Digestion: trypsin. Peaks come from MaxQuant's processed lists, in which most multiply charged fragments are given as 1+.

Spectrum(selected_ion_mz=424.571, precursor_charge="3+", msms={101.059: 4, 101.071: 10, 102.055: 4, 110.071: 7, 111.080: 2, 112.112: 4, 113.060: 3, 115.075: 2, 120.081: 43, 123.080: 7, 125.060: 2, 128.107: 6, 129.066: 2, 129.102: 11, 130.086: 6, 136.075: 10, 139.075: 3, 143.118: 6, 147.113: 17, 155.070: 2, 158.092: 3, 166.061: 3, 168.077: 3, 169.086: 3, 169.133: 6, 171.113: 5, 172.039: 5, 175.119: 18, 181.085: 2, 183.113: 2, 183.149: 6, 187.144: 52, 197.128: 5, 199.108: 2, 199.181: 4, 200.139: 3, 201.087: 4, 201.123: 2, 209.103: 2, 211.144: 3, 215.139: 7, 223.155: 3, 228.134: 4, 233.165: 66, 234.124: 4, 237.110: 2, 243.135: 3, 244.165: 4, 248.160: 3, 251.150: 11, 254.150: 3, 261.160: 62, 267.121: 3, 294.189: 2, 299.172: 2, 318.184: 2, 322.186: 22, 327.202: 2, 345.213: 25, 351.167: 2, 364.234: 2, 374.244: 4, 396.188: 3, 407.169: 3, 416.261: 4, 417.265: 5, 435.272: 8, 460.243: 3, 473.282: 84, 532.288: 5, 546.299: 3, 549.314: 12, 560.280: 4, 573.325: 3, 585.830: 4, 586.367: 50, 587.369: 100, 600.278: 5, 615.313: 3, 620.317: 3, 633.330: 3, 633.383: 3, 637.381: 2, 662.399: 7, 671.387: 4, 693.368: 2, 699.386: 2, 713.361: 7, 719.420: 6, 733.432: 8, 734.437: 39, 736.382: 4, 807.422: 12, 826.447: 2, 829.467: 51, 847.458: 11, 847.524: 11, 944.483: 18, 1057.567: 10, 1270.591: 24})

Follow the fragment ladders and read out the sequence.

Precursor neutral mass is 1270.691 Da (m/z 424.571, charge state 3+).

y ladder, starting at 19.018 for water plus a proton, read from the C-terminus:
y1 147.113: +128.095 = K
y2 248.160: +101.047 = T
y3 345.213: +97.053 = P
y4 460.243: +115.030 = D
y5 573.325: +113.082 = L/I
y6 736.382: +163.057 = Y
y7 807.422: +71.040 = A
y8 944.483: +137.061 = H
y9 1057.567: +113.084 = L/I
What remains between the final y ion and the whole peptide (MH+)? 214.13 = a gap, perhaps L/I + T

Take a proton (1.007) as the start and read the b series from the N-terminus:
b2 215.139: +214.132 = a gap, perhaps L/I + T
b(n) 699.386: +484.247 = a stretch of undetermined residues

Result: <214.132>LHAYLDPTK, incomplete where a mass is shown. Each L may be isoleucine.

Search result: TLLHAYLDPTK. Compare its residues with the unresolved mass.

214.132 = TL (calculated 214.132)
Peptide mass: 1270.692 Da (calculated).

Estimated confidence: 99%
Marked peaks: a2 = 187.144; y3 = 345.213; y8 = 944.483; y1 = 147.113; y7 = 807.422; y1-H2O = 129.102; y9 = 1057.567; immonium Y = 136.075; immonium H = 110.071; b2 = 215.139; y1-NH3 = 130.086; b2-H2O = 197.128; y6 = 736.382; y10(2+) = 585.830; a6 = 671.387; y2 = 248.160; y4 = 460.243; y5 = 573.325; y3-H2O = 327.202; b6 = 699.386